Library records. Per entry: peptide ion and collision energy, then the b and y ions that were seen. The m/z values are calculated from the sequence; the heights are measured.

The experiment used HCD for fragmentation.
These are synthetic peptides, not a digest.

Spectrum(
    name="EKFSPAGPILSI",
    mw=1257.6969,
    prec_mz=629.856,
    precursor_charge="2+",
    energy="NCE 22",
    mz=np.array([132.102, 219.134, 258.145, 332.218, 405.213, 407.708, 445.302, 464.250, 492.245, 520.792, 542.355, 564.308, 565.334, 589.298, 599.376, 660.335, 670.413, 717.357, 767.466, 814.409, 854.498, 927.493, 1001.567, 1040.578, 1127.609]),
    int=np.array([15, 100, 4, 25, 5, 4, 1, 14, 23, 30, 10, 37, 1, 1, 16, 10, 3, 7, 29, 1, 4, 31, 8, 43, 8]),
    label=["y1", "y2", "b2", "y3", "b3", "b8(2+)", "y4", "b9(2+)", "b4", "b10(2+)", "y5", "b11(2+)", "y11(2+)", "b5", "y6", "b6", "y7", "b7", "y8", "b8", "y9", "b9", "y10", "b10", "b11"]
)

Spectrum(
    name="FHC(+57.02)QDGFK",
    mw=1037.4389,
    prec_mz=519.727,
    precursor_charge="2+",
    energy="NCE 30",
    mz=np.array([147.113, 285.135, 294.181, 351.203, 445.165, 446.193, 466.230, 573.224, 594.288, 688.251, 745.272, 754.319, 891.378, 892.341]),
    int=np.array([19, 68, 6, 27, 10, 100, 6, 1, 7, 10, 12, 89, 6, 9]),
    label=["y1", "b2", "y2", "y3", "b3", "y7(2+)", "y4", "b4", "y5", "b5", "b6", "y6", "y7", "b7"]
)

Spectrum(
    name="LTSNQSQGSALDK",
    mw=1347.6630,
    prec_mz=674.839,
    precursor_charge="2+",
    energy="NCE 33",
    mz=np.array([147.113, 215.139, 262.140, 375.224, 416.214, 446.261, 467.235, 533.293, 544.273, 567.773, 590.314, 618.297, 631.305, 718.373, 805.405, 933.464, 1047.506, 1134.539, 1235.586]),
    int=np.array([26, 44, 80, 31, 12, 25, 9, 18, 14, 5, 63, 12, 5, 22, 100, 25, 21, 65, 15]),
    label=["y1", "b2", "y2", "y3", "b4", "y4", "y9(2+)", "y5", "b5", "y11(2+)", "y6", "y12(2+)", "b6", "y7", "y8", "y9", "y10", "y11", "y12"]
)

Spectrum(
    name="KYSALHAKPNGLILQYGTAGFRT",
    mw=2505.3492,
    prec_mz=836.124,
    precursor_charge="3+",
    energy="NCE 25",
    mz=np.array([120.066, 292.166, 450.259, 480.257, 551.294, 563.319, 640.859, 652.341, 697.401, 700.378, 709.363, 753.943, 771.415, 804.431, 817.972, 868.478, 872.426, 899.504, 899.510, 903.997, 928.015, 972.526, 1000.485, 1029.068, 1108.103, 1113.569, 1189.634, 1226.653]),
    int=np.array([9, 7, 7, 16, 8, 12, 57, 15, 100, 21, 76, 67, 15, 23, 75, 8, 88, 60, 60, 7, 8, 22, 69, 8, 30, 54, 14, 10]),
    label=["y1", "b2", "b8(2+)", "y4", "y5", "b5", "b12(2+)", "y6", "b13(2+)", "b6", "y7", "b14(2+)", "b7", "y15(2+)", "b15(2+)", "y16(2+)", "y8", "b16(2+)", "b8", "y17(2+)", "b17(2+)", "y18(2+)", "y9", "y19(2+)", "y21(2+)", "y10", "y22(2+)", "y11"]
)

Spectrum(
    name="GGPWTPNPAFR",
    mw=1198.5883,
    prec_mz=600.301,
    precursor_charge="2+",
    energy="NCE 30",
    mz=np.array([175.119, 212.103, 322.187, 351.190, 398.182, 401.714, 490.277, 499.230, 543.280, 604.320, 701.373, 802.421, 988.500]),
    int=np.array([3, 8, 1, 1, 3, 1, 7, 9, 7, 3, 100, 32, 10]),
    label=["y1", "b3", "y2", "y6(2+)", "b4", "y7(2+)", "y4", "b5", "y9(2+)", "y5", "y6", "y7", "y8"]
)

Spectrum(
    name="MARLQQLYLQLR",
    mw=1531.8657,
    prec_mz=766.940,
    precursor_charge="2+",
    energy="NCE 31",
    mz=np.array([175.119, 203.085, 288.203, 359.186, 416.262, 421.239, 472.270, 502.771, 529.346, 559.313, 600.329, 665.901, 692.409, 728.387, 805.493, 841.471, 933.552, 1004.535, 1061.610, 1117.619, 1174.694, 1245.677, 1330.795, 1358.761]),
    int=np.array([100, 8, 13, 26, 12, 9, 9, 16, 19, 6, 17, 9, 26, 8, 22, 29, 25, 42, 29, 35, 37, 27, 28, 33]),
    label=["y1", "b2", "y2", "b3", "y3", "b7(2+)", "b4", "b8(2+)", "y4", "b9(2+)", "b5", "y10(2+)", "y5", "b6", "y6", "b7", "y7", "b8", "y8", "b9", "y9", "b10", "y10", "b11"]
)

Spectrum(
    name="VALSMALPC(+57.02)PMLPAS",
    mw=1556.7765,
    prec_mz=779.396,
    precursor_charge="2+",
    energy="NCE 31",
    mz=np.array([171.113, 274.140, 284.197, 371.229, 387.224, 502.269, 573.307, 615.317, 686.391, 872.400, 943.474, 985.485, 1056.522, 1171.567]),
    int=np.array([47, 100, 22, 7, 5, 12, 42, 13, 19, 28, 15, 13, 6, 7]),
    label=["b2", "y3", "b3", "b4", "y4", "b5", "b6", "y6", "b7", "y8", "b9", "y9", "y10", "b11"]
)

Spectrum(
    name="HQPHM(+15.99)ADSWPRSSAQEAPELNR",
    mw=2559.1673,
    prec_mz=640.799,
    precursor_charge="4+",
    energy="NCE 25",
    mz=np.array([175.119, 250.622, 266.125, 289.162, 314.674, 324.140, 350.193, 359.658, 402.246, 417.172, 460.688, 478.743, 500.236, 531.289, 535.572, 553.727, 578.258, 621.273, 628.341, 644.952, 687.653, 699.378, 727.871, 733.340, 765.691, 767.336, 802.855, 808.377, 820.911, 828.421, 864.427, 866.884, 921.940, 931.405, 957.459, 966.924, 1030.976]),
    int=np.array([2, 4, 13, 2, 50, 12, 7, 5, 6, 10, 4, 1, 4, 6, 2, 6, 18, 61, 100, 20, 3, 11, 13, 1, 9, 2, 8, 1, 3, 8, 8, 13, 5, 24, 7, 12, 2]),
    label=["y1", "b4(2+)", "b2", "y2", "y5(2+)", "b5(2+)", "y6(2+)", "b6(2+)", "y3", "b7(2+)", "b8(2+)", "y8(2+)", "b4", "y4", "b14(3+)", "b9(2+)", "b15(3+)", "b16(3+)", "y5", "b17(3+)", "y18(3+)", "y6", "y13(2+)", "y19(3+)", "y20(3+)", "b13(2+)", "b14(2+)", "y21(3+)", "y14(2+)", "y7", "y15(2+)", "b15(2+)", "y16(2+)", "b16(2+)", "y17(2+)", "b17(2+)", "y18(2+)"]
)

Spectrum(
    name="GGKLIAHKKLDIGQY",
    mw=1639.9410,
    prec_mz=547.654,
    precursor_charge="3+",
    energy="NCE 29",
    mz=np.array([115.050, 182.081, 243.145, 310.140, 339.208, 356.229, 367.161, 403.256, 467.303, 469.313, 480.245, 482.777, 523.845, 540.350, 551.306, 581.359, 586.825, 637.901, 643.367, 666.411, 677.409, 699.909, 730.441, 763.956, 792.467, 805.504, 836.451, 933.599, 964.546, 1046.683, 1161.710]),
    int=np.array([2, 100, 10, 7, 9, 22, 3, 7, 4, 11, 1, 1, 6, 9, 2, 18, 1, 26, 2, 22, 4, 5, 49, 1, 1, 1, 2, 1, 1, 1, 1]),
    label=["b2", "y1", "b3", "y2", "b7(2+)", "b4", "y3", "b8(2+)", "b9(2+)", "b5", "y4", "y8(2+)", "b10(2+)", "b6", "y9(2+)", "b11(2+)", "y10(2+)", "b12(2+)", "y11(2+)", "b13(2+)", "b7", "y12(2+)", "b14(2+)", "y13(2+)", "y14(2+)", "b8", "y7", "b9", "y8", "b10", "b11"]
)

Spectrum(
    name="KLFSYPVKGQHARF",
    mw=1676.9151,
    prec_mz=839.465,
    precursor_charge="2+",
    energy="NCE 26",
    mz=np.array([242.186, 322.187, 389.255, 393.224, 476.287, 520.293, 530.283, 601.825, 639.350, 645.341, 658.342, 715.363, 718.875, 736.403, 756.925, 775.417, 835.471, 843.458, 942.527, 963.566, 1039.580, 1148.646, 1202.643, 1285.705, 1289.675, 1436.743]),
    int=np.array([4, 3, 9, 4, 7, 6, 7, 6, 43, 7, 2, 25, 59, 2, 9, 40, 6, 15, 4, 9, 100, 3, 12, 3, 9, 4]),
    label=["b2", "y2", "b3", "y3", "b4", "y9(2+)", "y4", "y10(2+)", "b5", "y11(2+)", "y5", "y6", "y12(2+)", "b6", "b13(2+)", "y13(2+)", "b7", "y7", "y8", "b8", "y9", "b10", "y10", "b11", "y11", "y12"]
)

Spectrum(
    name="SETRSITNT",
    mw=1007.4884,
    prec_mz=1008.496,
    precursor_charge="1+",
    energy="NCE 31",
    mz=np.array([217.082, 318.130, 474.231, 674.347, 691.373, 775.394, 792.421, 889.437]),
    int=np.array([5, 7, 25, 13, 12, 7, 100, 22]),
    label=["b2", "b3", "b4", "b6", "y6", "b7", "y7", "b8"]
)

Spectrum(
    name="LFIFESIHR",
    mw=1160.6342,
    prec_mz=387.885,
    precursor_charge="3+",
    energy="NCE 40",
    mz=np.array([156.593, 175.119, 261.160, 312.178, 425.262, 512.294, 641.337, 788.405]),
    int=np.array([6, 100, 26, 28, 16, 61, 51, 62]),
    label=["y2(2+)", "y1", "b2", "y2", "y3", "y4", "y5", "y6"]
)